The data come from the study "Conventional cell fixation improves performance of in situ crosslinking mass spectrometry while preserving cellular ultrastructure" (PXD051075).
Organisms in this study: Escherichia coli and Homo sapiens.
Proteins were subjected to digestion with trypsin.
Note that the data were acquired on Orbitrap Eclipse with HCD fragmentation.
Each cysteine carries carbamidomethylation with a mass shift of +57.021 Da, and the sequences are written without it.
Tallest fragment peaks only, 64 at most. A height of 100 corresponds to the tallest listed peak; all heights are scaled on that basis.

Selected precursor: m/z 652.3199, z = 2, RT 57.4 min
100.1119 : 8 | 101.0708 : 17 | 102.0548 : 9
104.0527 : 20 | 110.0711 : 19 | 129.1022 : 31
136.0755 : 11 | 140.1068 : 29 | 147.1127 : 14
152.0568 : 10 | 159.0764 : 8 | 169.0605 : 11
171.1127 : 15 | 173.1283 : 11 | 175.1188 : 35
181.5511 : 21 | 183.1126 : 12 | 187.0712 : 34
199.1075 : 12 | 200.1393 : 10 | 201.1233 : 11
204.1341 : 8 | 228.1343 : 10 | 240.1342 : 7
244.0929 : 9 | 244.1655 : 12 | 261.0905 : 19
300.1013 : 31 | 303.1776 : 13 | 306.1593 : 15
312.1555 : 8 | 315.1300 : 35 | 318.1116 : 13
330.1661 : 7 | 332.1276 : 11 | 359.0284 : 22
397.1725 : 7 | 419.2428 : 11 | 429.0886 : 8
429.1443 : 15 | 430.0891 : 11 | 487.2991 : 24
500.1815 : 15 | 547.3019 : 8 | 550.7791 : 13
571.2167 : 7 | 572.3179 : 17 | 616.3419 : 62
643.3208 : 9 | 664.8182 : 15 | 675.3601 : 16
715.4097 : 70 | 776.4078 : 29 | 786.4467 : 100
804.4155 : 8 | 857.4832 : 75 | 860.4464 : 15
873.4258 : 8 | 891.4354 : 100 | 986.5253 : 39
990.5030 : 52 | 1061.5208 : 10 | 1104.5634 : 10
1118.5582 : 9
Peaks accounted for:
| m/z | ion |
|---|---|
| 786.4467 | y(6) |
| 857.4832 | y(7) |
| 715.4097 | y(5) |
| 616.3419 | y(4) |
| 986.5253 | y(8) |
| 175.1188 | y(1) |
| 187.0712 | b(2) |
| 300.1013 | b(3)-H2O |
| 487.2991 | y(3) |
| 104.0527 | imm M |
| 261.0905 | int. ME |
| 101.0708 | imm Q |
| 500.1815 | b(5)-H2O |
| 429.1443 | b(4)-H2O |
| 171.1127 | int. AV |
| 318.1116 | b(3) |
| 550.7791 | y(9)-NH3²⁺ |
| 303.1776 | y(2) |
| 332.1276 | int. MEA |
| 169.0605 | b(2)-H2O |
| 102.0548 | a(1) |
| 159.0764 | a(2) |
| 571.2167 | b(6)-H2O |
Proposed sequence: EGMEAAVEK[Propionyl]QR
Chance of being right: 90%
PTMs: propionylation on K9
Molecular formula: C53H90N16O20S
Calculated mass: 1302.6238 Da
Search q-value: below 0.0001
Organism: Homo sapiens
Precursor neutral mass: 1302.625 Da
Order not shown by the fragments: E1-G2